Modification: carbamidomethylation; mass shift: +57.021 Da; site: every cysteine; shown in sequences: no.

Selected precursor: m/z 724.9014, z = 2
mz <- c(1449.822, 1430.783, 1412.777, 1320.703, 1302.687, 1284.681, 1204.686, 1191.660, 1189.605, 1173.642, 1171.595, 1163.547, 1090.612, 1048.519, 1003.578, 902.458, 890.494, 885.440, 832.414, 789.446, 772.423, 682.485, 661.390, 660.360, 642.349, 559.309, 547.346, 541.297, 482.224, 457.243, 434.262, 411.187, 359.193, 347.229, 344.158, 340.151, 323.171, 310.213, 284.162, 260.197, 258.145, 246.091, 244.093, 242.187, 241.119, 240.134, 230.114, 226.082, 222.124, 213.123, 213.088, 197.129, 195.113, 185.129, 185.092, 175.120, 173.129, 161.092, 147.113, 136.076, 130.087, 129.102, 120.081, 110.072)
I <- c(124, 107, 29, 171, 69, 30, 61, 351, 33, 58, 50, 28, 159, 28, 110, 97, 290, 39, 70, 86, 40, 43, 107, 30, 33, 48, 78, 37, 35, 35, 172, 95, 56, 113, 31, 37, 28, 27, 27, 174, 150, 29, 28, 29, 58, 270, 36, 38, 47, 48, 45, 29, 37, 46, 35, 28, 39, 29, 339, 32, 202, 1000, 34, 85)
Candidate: KETSLTQNLSSLK
Reliability: confident, 99%
Elemental formula: C61H109N17O23
Error: +0.0 ppm
Backbone bonds with an ion: 12 of 12
Measured neutral mass: 1447.788 Da
Residues whose order the peaks leave open: none
Assigned peaks:
- y1-18, 129.10
- y1-17, 130.09
- y1, 147.11
- internal TQ, 230.11
- b2-18, 240.13
- b2-17, 241.12
- y2-18, 242.19
- b2, 258.15
- y2, 260.20
- internal TQN, 344.16
- y3, 347.23
- b3, 359.19
- y4, 434.26
- internal LTQN, 457.24
- b5-18, 541.30
- y5, 547.35
- b5, 559.31
- b6-18, 642.35
- b6, 660.36
- y6, 661.39
- y7-17, 772.42
- y7, 789.45
- b8-17, 885.44
- y8, 890.49
- b8, 902.46
- y9, 1003.58
- y10, 1090.61
- b11-18, 1171.60
- y11-18, 1173.64
- b11, 1189.61
- y11, 1191.66
- b12-18, 1284.68
- b12, 1302.69
- y12, 1320.70

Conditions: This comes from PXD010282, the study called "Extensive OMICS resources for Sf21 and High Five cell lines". Species in the dataset: Spodoptera frugiperda and Trichoplusia ni. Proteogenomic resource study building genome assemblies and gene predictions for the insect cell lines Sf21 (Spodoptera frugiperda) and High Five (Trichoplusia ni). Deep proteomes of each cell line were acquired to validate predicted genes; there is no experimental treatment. Sample conditions: strain: Sf21; material: cells; extract: tryptic peptides, high pH reversed-phase prefractionated; method: MaxQuant Andromeda peak list, HCD FTMS. Digestion enzyme: trypsin. Processing: isotope clusters collapsed and converted to charge 1; other peaks left as measured.